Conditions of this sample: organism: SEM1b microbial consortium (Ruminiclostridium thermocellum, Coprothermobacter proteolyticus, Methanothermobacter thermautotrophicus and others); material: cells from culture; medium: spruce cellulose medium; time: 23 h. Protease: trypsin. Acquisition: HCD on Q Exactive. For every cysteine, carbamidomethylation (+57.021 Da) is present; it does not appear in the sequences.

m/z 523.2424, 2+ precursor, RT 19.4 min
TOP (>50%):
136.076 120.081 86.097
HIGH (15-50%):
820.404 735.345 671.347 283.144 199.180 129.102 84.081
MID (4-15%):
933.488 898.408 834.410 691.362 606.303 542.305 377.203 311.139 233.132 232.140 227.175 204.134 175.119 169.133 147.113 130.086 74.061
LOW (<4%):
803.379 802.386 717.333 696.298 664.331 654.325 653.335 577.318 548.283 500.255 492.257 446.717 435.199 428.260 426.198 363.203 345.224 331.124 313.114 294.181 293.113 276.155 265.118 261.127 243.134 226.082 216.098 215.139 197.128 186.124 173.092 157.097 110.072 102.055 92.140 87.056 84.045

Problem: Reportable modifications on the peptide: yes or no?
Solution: Yes, oxidation on M5.

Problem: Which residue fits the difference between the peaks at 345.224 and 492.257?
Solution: Here the gap is 147.033, a match for methionine (M) with oxidation with its residue mass of 147.035.

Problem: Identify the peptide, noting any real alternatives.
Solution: FYENM(ox)IGR
Confidence: confident

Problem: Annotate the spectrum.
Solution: y1 = 175.12, y2 = 232.14, y3 = 345.22, y4 = 492.26, y5 = 606.30, y6 = 735.35, y7 = 898.41, b2 = 311.14, y4-CH4SO = 428.26, y5-CH4SO = 542.31, y6-CH4SO = 671.35, y6-H2O = 717.33, y7-CH4SO = 834.41, a2 = 283.14, internal M(ox)I-CO = 233.13, internal M(ox)I = 261.13, internal YE-CO = 265.12, internal YE = 293.11, imm E-H2O = 84.05, imm L/I = 86.10, imm N = 87.06, imm E = 102.06, imm F = 120.08, imm Y = 136.08
Probable second peptide in the scan: ILENSITEK (2+), giving y1 = 147.11, b2 = 227.18, y2 = 276.16, y3 = 377.20, y5 = 577.32, y6 = 691.36, y7 = 820.40, y8 = 933.49